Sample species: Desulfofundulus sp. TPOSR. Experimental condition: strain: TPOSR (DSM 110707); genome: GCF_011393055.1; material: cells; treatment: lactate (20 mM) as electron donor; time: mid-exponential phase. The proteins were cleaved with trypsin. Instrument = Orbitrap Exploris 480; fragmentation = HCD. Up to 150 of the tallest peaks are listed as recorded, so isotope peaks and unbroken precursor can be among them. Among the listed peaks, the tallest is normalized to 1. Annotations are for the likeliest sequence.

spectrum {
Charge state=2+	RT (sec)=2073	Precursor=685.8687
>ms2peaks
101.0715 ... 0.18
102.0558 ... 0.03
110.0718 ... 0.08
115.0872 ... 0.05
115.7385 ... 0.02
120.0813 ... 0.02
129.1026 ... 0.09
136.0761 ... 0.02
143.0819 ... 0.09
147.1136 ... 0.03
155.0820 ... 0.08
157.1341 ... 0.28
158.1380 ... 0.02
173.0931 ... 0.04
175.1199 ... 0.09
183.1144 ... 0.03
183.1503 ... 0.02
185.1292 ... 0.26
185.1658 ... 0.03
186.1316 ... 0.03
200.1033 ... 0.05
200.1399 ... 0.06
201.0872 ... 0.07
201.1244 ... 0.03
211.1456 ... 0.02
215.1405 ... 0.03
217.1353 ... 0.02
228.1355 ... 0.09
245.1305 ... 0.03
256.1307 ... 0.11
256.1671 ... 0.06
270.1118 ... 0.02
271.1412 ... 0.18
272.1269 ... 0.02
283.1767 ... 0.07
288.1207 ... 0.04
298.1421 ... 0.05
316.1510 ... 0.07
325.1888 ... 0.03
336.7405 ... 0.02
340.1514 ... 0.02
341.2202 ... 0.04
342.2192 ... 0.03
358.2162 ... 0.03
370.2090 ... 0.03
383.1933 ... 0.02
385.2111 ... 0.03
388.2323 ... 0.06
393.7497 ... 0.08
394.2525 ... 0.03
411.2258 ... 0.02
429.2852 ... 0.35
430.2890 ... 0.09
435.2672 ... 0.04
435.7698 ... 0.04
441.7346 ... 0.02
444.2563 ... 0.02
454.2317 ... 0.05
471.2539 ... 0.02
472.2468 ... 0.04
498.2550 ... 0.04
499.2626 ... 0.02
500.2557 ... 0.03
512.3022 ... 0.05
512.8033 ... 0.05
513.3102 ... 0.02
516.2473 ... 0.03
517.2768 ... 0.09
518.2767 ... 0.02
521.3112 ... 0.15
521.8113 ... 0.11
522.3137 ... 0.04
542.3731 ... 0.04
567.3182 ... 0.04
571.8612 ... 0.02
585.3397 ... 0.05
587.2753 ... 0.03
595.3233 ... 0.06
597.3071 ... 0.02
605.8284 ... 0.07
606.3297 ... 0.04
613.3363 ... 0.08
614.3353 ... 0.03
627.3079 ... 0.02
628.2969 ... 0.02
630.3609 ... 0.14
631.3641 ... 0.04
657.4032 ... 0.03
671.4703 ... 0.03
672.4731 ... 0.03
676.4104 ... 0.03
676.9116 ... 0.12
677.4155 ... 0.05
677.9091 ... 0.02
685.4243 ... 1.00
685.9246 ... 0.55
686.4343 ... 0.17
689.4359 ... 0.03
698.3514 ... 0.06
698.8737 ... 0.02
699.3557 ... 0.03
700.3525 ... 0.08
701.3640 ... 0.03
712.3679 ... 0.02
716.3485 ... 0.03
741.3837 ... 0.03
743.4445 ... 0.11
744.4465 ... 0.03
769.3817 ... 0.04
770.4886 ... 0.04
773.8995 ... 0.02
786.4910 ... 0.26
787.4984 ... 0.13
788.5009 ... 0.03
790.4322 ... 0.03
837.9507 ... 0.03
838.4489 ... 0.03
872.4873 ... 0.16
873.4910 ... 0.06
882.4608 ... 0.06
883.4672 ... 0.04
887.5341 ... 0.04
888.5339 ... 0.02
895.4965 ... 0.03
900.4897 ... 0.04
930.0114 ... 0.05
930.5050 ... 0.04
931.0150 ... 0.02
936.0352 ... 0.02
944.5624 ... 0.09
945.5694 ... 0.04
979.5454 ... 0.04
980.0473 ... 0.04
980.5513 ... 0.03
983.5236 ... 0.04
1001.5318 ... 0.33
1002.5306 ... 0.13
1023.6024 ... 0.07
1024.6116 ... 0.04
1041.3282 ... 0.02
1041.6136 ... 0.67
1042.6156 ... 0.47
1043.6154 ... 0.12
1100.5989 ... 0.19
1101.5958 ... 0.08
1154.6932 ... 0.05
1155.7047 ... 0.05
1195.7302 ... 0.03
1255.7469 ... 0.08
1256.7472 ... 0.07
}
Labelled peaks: 175.1199 = y1 | 388.2323 = y4 | 517.2768 = y5 | 630.3609 = y6 | 743.4445 = y7 | 872.4873 = y8 | 1001.5318 = y9 | 1100.5989 = y10 | 143.0819 = b2 | 271.1412 = b3 | 370.2090 = b4 | 628.2969 = b6 | 741.3837 = b7 | 613.3363 = y6-NH3 | 605.8284 = y11-H2O²⁺ | 115.0872 = a2 | 272.1269 = int EAA | 385.2111 = int LEAA | 101.0715 = imm. Q | 102.0558 = imm. E | 518.2767 = y5+i | 606.3297 = y11-H2O²⁺+i | 614.3353 = y6-NH3+i | 631.3641 = y6+i | 744.4465 = y7+i | 873.4910 = y8+i | 1002.5306 = y9+i | 1101.5958 = y10+i
First choice: AAQVEELLEAAAR
How sure: confident
Mods: none
Error: +2.0 ppm
Measured neutral mass: 1369.723 Da
Stretches of unproven order: none